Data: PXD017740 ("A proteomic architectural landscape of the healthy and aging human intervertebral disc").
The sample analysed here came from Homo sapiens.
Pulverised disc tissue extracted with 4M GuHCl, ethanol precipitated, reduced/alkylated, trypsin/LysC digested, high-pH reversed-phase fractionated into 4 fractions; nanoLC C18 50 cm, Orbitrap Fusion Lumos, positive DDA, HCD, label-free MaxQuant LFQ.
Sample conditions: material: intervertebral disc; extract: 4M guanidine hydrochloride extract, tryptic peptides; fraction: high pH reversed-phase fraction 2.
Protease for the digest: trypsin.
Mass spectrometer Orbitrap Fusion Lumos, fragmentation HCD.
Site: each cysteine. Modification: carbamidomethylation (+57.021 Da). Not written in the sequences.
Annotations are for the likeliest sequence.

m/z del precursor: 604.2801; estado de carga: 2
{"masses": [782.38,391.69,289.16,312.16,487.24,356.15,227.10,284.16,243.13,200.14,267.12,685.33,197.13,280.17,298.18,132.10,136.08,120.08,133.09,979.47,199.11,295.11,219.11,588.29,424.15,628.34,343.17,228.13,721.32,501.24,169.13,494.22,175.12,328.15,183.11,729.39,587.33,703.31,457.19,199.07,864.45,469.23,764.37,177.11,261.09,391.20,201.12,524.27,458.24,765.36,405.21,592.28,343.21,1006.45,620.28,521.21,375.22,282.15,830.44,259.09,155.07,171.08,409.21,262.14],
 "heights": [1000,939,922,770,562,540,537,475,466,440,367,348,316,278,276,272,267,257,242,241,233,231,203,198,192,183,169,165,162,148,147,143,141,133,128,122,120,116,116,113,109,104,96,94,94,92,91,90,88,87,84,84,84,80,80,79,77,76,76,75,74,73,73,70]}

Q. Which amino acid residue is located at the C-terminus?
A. Leucine or isoleucine, i.e. L/I.

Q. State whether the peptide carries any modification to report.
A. Modifications to report: none.

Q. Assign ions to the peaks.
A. 487.24 is y4, 356.15 is PEE internal, 243.13 is y2-H2O, 267.12 is a2, 280.17 is PVT-H2O internal, 298.18 is PVT internal, 132.10 is y1, 136.08 is immonium Y, 295.11 is b2, 588.29 is y5, 424.15 is b3, 721.32 is b6, 328.15 is TPE internal, 703.31 is b6-H2O, 457.19 is TPEE internal, 469.23 is y4-H2O, 524.27 is PVTPE internal, 592.28 is a5, 620.28 is b5, 521.21 is b4

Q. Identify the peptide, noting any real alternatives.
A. YMEPVTPEEI - 99%